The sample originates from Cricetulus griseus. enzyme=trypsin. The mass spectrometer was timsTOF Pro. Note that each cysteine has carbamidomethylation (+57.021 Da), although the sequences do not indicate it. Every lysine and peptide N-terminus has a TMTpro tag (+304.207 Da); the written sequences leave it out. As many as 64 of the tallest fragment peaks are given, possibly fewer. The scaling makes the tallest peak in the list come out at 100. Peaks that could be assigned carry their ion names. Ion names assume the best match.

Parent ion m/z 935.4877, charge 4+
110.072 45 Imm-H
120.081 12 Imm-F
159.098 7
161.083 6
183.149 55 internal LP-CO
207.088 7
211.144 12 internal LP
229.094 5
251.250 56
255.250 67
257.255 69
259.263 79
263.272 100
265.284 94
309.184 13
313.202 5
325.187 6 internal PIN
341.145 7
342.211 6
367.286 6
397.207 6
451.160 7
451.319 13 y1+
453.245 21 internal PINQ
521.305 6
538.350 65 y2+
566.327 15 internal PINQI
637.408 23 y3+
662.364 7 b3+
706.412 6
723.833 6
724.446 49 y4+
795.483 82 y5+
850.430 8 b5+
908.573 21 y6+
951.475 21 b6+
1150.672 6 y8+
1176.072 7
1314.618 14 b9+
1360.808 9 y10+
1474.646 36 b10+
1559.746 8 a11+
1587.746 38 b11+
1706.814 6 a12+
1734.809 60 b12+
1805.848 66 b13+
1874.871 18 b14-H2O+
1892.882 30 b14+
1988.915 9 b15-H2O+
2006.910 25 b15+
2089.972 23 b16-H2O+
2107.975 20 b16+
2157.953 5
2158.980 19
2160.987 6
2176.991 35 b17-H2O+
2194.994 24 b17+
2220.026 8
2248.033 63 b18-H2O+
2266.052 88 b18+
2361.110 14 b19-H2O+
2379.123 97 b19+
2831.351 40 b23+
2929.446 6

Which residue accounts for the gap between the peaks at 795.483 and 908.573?
Gap: 113.090 | Match: leucine or isoleucine (L/I) | Residue mass: 113.084

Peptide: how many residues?
A total of 29 residues.

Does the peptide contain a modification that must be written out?
Modifications to report: none.

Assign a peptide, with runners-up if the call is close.
EVEGMTPEHCIFASNTSALPINQIASVSK (prob. 0.99)